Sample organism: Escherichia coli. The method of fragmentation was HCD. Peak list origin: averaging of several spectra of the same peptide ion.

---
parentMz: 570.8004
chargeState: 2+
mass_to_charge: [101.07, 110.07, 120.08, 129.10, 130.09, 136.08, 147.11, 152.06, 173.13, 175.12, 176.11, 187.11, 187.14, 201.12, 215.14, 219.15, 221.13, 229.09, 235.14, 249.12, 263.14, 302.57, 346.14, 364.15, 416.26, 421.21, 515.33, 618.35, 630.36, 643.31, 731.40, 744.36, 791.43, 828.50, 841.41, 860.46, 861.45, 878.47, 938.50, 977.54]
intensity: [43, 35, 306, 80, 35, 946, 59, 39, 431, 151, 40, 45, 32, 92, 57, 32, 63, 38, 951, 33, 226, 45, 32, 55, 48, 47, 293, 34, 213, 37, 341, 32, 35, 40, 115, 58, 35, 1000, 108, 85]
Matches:
* VSLPTYAFDK, very likely
Chemical formula: C54H81N11O16 | Cleavages seen: 5 of 9
Identified fragments:
imm Y: 136.08
imm F: 120.08
y7+: 841.41
y1-H2O+: 129.10
y1+: 147.11
y7++: 421.21
b2+: 187.11
y5+: 643.31
b8-H2O+: 861.45
y1-NH3+: 130.09
y6+: 744.36
Looks chimeric with: YVFTDVQLR (2+, m/z 570.81): y1+ 175.12, b2+ 263.14, y3+ 416.26, y4+ 515.33, y5+ 630.36, y6+ 731.40, y7+ 878.47, y8+ 977.54